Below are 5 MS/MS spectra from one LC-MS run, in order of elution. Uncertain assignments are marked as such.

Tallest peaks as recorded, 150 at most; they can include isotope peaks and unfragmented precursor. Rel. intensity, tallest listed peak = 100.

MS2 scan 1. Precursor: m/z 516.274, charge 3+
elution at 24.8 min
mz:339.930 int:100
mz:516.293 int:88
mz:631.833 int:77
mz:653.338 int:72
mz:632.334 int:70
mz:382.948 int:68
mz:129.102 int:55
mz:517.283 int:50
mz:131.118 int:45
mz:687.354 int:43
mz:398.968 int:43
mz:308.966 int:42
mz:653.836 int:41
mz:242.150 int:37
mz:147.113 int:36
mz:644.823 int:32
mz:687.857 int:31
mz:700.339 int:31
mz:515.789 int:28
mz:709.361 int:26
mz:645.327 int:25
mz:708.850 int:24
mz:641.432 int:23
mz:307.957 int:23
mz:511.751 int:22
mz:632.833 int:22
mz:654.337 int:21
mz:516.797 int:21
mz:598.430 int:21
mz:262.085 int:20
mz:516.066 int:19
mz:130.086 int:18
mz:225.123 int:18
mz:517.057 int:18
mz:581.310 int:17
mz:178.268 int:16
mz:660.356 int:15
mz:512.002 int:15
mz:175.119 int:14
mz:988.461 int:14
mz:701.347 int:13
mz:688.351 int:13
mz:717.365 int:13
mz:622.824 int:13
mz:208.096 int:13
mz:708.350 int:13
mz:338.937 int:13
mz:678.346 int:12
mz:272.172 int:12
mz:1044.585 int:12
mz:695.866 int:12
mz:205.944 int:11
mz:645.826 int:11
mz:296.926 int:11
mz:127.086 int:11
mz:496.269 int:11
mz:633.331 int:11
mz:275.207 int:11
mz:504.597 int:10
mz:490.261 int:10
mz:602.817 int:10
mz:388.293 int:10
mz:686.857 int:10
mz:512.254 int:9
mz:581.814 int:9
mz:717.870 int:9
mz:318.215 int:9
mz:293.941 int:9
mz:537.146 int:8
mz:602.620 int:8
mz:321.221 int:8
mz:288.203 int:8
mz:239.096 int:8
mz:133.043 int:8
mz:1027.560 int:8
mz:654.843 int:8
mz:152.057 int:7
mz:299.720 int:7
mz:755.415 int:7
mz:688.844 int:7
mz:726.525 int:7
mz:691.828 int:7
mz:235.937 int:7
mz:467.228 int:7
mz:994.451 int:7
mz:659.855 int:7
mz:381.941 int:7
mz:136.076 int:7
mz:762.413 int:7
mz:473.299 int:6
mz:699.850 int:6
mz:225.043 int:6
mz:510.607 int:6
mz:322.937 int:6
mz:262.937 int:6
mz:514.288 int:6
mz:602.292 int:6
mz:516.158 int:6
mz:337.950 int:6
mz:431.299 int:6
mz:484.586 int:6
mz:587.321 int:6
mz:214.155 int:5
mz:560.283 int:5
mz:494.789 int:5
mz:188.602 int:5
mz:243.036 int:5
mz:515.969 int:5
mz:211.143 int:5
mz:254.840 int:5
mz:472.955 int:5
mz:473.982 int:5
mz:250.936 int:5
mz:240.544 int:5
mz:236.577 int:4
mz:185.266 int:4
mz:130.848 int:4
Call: LQTC[+57.0215]C[+57.0215]DK[+43.0058]PLLKK
How sure: 40%
Could also be: LQTC[+57.0215]C[+57.0215]DKPLLK[+43.0058]K - 30%
Same sequence; the site is what is uncertain.
Precursor neutral mass: 1545.800 Da
Fragment assignments (top candidate): y(1) 147.113, y(2) 275.207, y(3) 388.293, y(5) 598.430, y(5) 2+ 299.720, y(8) 1044.585, y(9) 2+ 602.817, y(10) 2+ 653.338, y(11) 2+ 717.365, b(2) 242.150, y(1)-H2O 129.102, y(1)-NH3 130.086, y(8)-NH3 1027.560, y(8)-NH3 2+ 514.288, y(10)-NH3 2+ 644.823, y(11)-H2O 2+ 708.350, y(11)-NH3 2+ 708.850, b(2)-NH3 225.123, a(2) 214.155, prec-NH3 3+ 510.607, internal TC[+57.0215]C[+57.0215]D 537.146, immonium C(cam) 133.043, y(10)-NH3 2+ M+1 645.327, y(10)-NH3 2+ M+2 645.826, y(10) 2+ M+1 653.836, y(10) 2+ M+2 654.337, y(10) 2+ M+3 654.843, y(11) 2+ M+1 717.870

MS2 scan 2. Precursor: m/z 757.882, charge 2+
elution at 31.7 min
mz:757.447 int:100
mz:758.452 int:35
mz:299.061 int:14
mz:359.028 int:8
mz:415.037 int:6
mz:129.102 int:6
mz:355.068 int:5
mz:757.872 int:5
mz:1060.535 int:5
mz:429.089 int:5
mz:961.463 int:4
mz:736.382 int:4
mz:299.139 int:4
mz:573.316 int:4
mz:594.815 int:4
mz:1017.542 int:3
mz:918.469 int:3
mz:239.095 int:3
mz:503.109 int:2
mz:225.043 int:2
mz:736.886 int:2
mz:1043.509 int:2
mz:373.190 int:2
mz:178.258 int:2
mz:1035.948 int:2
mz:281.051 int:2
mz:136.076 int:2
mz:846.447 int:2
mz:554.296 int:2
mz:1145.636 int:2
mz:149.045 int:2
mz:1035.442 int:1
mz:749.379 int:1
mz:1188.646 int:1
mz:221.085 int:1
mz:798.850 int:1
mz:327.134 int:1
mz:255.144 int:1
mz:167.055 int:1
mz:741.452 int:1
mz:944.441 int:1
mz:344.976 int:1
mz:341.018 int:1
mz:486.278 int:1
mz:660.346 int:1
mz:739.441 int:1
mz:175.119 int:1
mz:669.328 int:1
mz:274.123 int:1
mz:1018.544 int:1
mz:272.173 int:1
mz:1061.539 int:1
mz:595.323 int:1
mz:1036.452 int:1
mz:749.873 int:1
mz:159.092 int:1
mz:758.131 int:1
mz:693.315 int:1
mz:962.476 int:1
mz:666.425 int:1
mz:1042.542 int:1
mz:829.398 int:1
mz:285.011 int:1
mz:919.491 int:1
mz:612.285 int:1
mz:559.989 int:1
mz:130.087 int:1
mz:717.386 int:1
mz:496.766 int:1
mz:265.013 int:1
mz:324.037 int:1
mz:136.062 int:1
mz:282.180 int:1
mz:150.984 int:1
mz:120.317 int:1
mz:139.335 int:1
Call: YYKVDENGK[+43.0058]ISR
How sure: 70%
Could also be: none in contention
Precursor neutral mass: 1513.749 Da
Fragment assignments: y(1) 175.119, y(6) 717.386, y(7) 846.447, y(8) 961.463, y(9) 1060.535, y(10) 1188.646, y(10) 2+ 594.815, b(2) 327.134, b(4) 554.296, b(5) 669.328, y(8)-NH3 944.441, y(9)-H2O 1042.542, y(9)-NH3 1043.509, a(2) 299.139, prec-NH3 2+ 749.379, immonium Y 136.076, y(9) M+1 1061.539

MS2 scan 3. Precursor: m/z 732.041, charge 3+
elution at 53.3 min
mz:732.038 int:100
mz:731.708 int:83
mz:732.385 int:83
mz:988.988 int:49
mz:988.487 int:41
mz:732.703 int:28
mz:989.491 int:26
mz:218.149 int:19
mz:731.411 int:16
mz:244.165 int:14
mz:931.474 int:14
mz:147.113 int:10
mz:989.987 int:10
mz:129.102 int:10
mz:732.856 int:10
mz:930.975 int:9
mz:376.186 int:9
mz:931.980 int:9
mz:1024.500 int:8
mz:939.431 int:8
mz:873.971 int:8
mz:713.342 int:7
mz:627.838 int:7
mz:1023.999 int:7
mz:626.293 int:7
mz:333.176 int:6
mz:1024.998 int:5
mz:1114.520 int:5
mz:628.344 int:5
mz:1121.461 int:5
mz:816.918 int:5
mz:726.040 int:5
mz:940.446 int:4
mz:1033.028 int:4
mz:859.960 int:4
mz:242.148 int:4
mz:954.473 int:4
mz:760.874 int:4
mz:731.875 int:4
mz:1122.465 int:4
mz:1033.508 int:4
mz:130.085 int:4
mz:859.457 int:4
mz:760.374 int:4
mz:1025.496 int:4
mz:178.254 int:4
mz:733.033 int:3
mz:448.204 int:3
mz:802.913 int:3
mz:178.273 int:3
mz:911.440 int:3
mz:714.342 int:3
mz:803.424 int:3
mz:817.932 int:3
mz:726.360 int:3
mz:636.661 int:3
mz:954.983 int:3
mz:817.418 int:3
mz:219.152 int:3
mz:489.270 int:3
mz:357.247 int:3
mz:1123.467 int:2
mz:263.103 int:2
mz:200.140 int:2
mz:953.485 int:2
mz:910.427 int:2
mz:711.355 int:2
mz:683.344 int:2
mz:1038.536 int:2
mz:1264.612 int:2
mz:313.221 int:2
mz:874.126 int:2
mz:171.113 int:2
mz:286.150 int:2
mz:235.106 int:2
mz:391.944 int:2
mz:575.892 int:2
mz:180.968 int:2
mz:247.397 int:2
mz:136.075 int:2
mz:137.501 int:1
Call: [+43.0058]-SRPC[+57.0215]GLPEPVRNNLIDDAK
How sure: 25%
Could also be: none in contention
Precursor neutral mass: 2193.101 Da
Fragment assignments: y(1) 147.113, y(2) 218.149, y(3) 333.176, y(4) 448.204, y(11) 2+ 627.838, y(17) 2+ 954.473, y(17) 3+ 636.661, b(8) 940.446, b(13) 2+ 760.874, b(15) 2+ 873.971, b(16) 2+ 931.474, y(1)-H2O 129.102, y(1)-NH3 130.085, y(2)-H2O 200.140, prec-H2O 3+ 726.040, prec-NH3 3+ 726.360, prec 3+ 732.038, y(2) M+1 219.152, y(11) 2+ M+1 628.344, b(16) 2+ M+1 931.980, y(17) 2+ M+1 954.983

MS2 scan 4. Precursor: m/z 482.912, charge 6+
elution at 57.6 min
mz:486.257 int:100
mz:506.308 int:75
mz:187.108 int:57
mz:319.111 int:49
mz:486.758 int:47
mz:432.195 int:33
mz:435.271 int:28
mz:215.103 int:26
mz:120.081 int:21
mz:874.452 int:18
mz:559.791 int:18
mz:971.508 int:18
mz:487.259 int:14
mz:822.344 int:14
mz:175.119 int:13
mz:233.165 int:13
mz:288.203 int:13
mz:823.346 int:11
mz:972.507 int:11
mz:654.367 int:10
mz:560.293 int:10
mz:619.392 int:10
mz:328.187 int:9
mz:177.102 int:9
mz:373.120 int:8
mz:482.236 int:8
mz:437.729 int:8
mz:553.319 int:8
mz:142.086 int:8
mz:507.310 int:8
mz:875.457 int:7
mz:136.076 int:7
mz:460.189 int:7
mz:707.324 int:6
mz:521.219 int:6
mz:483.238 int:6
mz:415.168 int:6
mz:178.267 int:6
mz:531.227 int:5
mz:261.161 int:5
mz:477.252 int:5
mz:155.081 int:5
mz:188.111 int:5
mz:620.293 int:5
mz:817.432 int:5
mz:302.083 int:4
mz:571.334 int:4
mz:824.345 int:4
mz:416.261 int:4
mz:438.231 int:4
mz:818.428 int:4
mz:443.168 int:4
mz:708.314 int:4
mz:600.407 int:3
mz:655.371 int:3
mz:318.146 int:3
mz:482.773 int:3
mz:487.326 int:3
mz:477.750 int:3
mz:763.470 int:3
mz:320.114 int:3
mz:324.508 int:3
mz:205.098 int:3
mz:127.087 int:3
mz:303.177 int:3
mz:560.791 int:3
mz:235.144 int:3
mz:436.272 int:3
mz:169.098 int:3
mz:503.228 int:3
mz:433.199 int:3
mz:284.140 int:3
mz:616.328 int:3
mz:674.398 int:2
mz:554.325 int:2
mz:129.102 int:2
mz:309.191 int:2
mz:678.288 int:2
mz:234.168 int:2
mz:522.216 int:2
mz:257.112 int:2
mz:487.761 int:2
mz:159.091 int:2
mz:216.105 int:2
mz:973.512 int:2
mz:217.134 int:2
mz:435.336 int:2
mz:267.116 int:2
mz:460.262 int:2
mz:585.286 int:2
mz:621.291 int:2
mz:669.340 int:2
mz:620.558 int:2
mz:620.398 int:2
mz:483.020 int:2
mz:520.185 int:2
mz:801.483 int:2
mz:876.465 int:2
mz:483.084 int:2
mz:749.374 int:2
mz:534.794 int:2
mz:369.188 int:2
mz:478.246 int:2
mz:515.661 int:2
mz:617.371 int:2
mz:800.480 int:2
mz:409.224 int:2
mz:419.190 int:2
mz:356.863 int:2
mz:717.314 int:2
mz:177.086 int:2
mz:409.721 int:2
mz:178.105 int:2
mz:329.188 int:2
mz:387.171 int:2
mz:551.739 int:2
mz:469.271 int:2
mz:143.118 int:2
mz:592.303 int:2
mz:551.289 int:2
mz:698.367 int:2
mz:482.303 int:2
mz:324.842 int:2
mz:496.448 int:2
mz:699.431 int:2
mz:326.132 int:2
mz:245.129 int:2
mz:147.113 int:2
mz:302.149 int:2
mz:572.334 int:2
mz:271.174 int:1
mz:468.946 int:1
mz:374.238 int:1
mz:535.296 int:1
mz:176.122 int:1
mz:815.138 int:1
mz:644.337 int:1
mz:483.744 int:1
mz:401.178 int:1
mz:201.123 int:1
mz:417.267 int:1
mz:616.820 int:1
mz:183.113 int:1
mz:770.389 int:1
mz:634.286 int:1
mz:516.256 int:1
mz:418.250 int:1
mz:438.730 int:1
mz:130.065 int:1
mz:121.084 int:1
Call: GFLPPASEKHGSWGSGLDMHTKPWIR isolated at M+1
How sure: 90%
Could also be: none in contention
Mods: none
Matched intensity: 9%
Bonds covered: 11 of 25
Protein's organism: Mus musculus
Precursor neutral mass: 2891.428 Da (M+1 peak)
Fragment assignments: y(1) 175.119, y(2) 288.203, y(4) 571.334, y(5) 699.431, y(6) 800.480, y(7) 2+ 469.271, y(8) 2+ 534.794, y(8) 3+ 356.863, y(9) 2+ 592.303, y(13) 2+ 749.374, y(20) 3+ 770.389, b(2) 205.098, y(2)-NH3 271.174, y(7)-H2O 2+ 460.262, a(2) 177.102, immonium F 120.081, immonium W 159.091, immonium F M+1 121.084, y(1) M+1 176.122, a(2) M+1 178.105, y(8) 2+ M+1 535.296, y(4) M+1 572.334, y(6) M+1 801.483

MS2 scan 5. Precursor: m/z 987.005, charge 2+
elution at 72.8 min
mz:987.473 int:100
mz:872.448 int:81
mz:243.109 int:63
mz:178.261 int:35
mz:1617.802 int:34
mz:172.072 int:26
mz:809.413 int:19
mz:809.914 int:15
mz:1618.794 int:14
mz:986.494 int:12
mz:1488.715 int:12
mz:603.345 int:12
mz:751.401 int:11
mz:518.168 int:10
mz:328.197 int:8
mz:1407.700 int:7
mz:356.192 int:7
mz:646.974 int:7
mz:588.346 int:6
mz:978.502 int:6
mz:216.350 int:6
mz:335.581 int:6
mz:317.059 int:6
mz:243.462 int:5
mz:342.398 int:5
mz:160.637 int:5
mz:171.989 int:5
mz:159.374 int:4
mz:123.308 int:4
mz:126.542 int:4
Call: [+43.0058]-QAIPLDQNEGIYVQDVK
How sure: 40%
Could also be: none in contention
Precursor neutral mass: 1971.995 Da
Fragment assignments: y(5) 588.346, y(6) 751.401, y(12) 1407.700, y(14) 1617.802, b(1) 172.072, b(2) 243.109, b(3) 356.192, b(7) 809.413, a(3) 328.197, prec-NH3 2+ 978.502, y(14) M+1 1618.794

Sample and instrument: The sample was prepared from Mus musculus. 80S monosomes isolated; proteins extracted in urea buffer, trypsin digested, desalted on tC18 Sep-Pak; nanoLC (Easy-nLC 1200, PepMap C18 trap and 25 cm analytical column) coupled to Orbitrap Fusion Lumos. Conditions of this sample: material: liver; time: adult; extract: 80S ribosome (monosome) proteins. Proteins were proteolysed with trypsin. How were the spectra acquired? On Orbitrap Fusion Lumos, using HCD.